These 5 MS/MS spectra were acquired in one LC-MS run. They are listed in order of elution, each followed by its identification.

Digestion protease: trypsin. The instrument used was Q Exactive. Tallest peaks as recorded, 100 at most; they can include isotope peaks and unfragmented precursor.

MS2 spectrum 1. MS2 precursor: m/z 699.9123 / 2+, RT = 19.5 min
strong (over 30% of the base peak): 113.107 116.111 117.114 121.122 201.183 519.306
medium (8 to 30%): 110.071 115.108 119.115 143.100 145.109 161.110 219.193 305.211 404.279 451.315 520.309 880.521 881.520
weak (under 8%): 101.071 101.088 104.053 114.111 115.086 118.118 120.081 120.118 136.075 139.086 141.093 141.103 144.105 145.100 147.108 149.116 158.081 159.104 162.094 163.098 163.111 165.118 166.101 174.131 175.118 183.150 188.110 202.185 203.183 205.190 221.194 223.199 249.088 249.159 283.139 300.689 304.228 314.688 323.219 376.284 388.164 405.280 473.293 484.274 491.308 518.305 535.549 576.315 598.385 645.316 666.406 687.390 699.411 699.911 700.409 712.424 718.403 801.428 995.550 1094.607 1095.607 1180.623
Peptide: [+304.2054]-VDPANFK[+304.2054] [85%] / other [15%]
Modifications: an iTRAQ 8-plex tag on the N-terminus and an iTRAQ 8-plex tag on K7; Molecular formula: C50[13C]14H103N15[15N]2O17; Organism: Ctenopharyngodon idella; Neutral mass: 1397.810 Da
Explained peaks:
y1	451.32
y2	598.39
y3	712.42
y5	880.52
y6	995.55
b1	404.28
b2	519.31
b4	687.39
b5	801.43
a1	376.28
a2	491.31
p(2+)	699.91
int(PAN)	283.14
tag ion	305.21
reporter ion	113.11
reporter ion	114.11
reporter ion	115.11
reporter ion	116.11
reporter ion	117.11
reporter ion	118.12
reporter ion	119.12
reporter ion	120.12
reporter ion	121.12
b1 M+1	405.28
b2 M+1	520.31
p(2+) M+1	700.41
y5 M+1	881.52

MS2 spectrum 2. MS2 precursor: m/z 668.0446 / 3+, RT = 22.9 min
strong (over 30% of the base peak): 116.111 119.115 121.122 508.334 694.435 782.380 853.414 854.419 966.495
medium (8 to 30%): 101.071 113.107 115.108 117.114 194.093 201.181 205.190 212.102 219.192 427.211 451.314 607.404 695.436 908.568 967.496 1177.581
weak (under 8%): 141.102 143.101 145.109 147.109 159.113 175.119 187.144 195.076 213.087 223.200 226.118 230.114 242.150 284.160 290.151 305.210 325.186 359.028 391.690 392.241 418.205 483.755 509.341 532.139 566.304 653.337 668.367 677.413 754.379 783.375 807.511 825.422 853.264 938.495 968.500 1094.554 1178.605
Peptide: [+304.2054]-SSSSEAIQTISVGK[+304.2054] [99%]
Modifications: an iTRAQ 8-plex tag on the N-terminus and an iTRAQ 8-plex tag on K14; Molecular formula: C71[13C]14H148N22[15N]2O30; Organism: Ctenopharyngodon idella; Neutral mass: 2001.112 Da
Explained peaks:
y1	451.31
y2	508.33
y3	607.40
y4	694.44
y5	807.51
y6	908.57
b1	392.24
b3	566.30
b4	653.34
b5	782.38
b6	853.41
b7	966.50
b8	1094.55
y4-NH3	677.41
b9-H2O	1177.58
a5	754.38
a6	825.42
int(QT-H2O)	212.10
int(QT)	230.11
int(IQ)	242.15
imm. Q	101.07
tag ion	305.21
reporter ion	113.11
reporter ion	115.11
reporter ion	116.11
reporter ion	117.11
reporter ion	119.12
reporter ion	121.12
y2 M+1	509.34
y4 M+1	695.44
b6 M+1	854.42
b7 M+1	967.50
b7 M+2	968.50

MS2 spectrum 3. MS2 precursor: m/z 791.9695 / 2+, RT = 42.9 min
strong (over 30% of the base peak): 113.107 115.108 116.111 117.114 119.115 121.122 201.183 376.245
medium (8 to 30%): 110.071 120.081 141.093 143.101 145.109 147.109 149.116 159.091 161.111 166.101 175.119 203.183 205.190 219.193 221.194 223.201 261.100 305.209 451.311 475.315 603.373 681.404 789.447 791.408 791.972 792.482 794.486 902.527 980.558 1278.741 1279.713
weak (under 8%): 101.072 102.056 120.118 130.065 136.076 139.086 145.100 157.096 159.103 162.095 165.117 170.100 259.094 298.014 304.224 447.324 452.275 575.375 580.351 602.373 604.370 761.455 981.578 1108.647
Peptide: [+304.2054]-AVQWLTEK[+304.2054] [99%]
Modifications: an iTRAQ 8-plex tag on the N-terminus and an iTRAQ 8-plex tag on K8; Molecular formula: C59[13C]14H119N17[15N]2O19; Organism: Ctenopharyngodon idella; Neutral mass: 1581.924 Da
Explained peaks:
y1	451.31
y2	580.35
y3	681.40
y4	794.49
y5	980.56
b1	376.25
b2	475.32
b3	603.37
b4	789.45
b5	902.53
a2	447.32
a3	575.38
a4	761.46
imm. W	159.09
tag ion	305.21
reporter ion	113.11
reporter ion	115.11
reporter ion	116.11
reporter ion	117.11
reporter ion	119.12
reporter ion	120.12
reporter ion	121.12
b3 M+1	604.37

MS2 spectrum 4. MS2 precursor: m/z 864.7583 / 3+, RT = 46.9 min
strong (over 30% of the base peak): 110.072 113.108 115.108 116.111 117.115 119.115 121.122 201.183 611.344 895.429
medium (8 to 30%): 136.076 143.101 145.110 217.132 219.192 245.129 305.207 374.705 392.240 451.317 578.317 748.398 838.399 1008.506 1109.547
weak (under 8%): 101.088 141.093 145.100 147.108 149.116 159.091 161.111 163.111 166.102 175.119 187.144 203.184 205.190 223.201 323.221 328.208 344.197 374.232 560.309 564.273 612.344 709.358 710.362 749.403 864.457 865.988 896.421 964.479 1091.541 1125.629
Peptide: [+304.2054]-SWMEGLTLQDYSEHC[+57.0215]K[+304.2054] [99%]
Modifications: an iTRAQ 8-plex tag on the N-terminus, carbamidomethylation on C15 and an iTRAQ 8-plex tag on K16; Molecular formula: C99[13C]14H174N28[15N]2O35S2; Neutral mass: 2591.253 Da
Explained peaks:
y1	451.32
y2	611.34
y3	748.40
y3(2+)	374.71
y5	964.48
y6(2+)	564.27
b1	392.24
b2	578.32
b3	709.36
b4	838.40
b5	895.43
b6	1008.51
b7	1109.55
b2-H2O	560.31
b7-H2O	1091.54
imm. H	110.07
imm. Y	136.08
imm. W	159.09
reporter ion	113.11
reporter ion	115.11
reporter ion	116.11
reporter ion	117.12
reporter ion	119.12
reporter ion	121.12
y2 M+1	612.34
b3 M+1	710.36
y3 M+1	749.40

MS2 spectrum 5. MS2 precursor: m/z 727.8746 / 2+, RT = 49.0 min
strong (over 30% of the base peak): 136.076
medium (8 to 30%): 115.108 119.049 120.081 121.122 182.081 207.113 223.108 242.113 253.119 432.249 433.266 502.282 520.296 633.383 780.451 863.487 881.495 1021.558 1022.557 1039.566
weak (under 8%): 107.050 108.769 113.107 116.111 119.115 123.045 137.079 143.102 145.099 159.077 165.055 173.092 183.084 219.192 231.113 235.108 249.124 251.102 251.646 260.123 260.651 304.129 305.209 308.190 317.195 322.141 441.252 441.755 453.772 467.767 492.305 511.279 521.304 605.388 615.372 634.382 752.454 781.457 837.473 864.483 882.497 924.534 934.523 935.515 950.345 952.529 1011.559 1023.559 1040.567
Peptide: [+304.2054]-QSLFTASYAY [99%]
Modifications: an iTRAQ 8-plex tag on the N-terminus; Molecular formula: C61[13C]7H99N14[15N]O20; Organism: Ctenopharyngodon idella; Neutral mass: 1453.735 Da
Explained peaks:
y1	182.08
y2	253.12
b1	433.27
b2	520.30
b3	633.38
b4	780.45
b5	881.50
b6	952.53
b7	1039.57
y2-H2O	235.11
b2-H2O	502.28
b3-H2O	615.37
b5-H2O	863.49
b6-H2O	934.52
b7-H2O	1021.56
a2	492.31
a3	605.39
a4	752.45
a6	924.53
int(AS)	159.08
int(TA)	173.09
int(SY-CO)	223.11
int(FT-H2O)	231.11
int(TAS-H2O)	242.11
int(FT)	249.12
int(SY)	251.10
int(TAS)	260.12
imm. Y	136.08
tag ion	305.21
reporter ion	113.11
reporter ion	115.11
reporter ion	116.11
reporter ion	119.12
reporter ion	121.12
imm. Y M+1	137.08
y1 M+1	183.08
b2 M+1	521.30
b3 M+1	634.38
b4 M+1	781.46
b5-H2O M+1	864.48
b5 M+1	882.50
b7-H2O M+1	1022.56
b7-H2O M+2	1023.56
b7 M+1	1040.57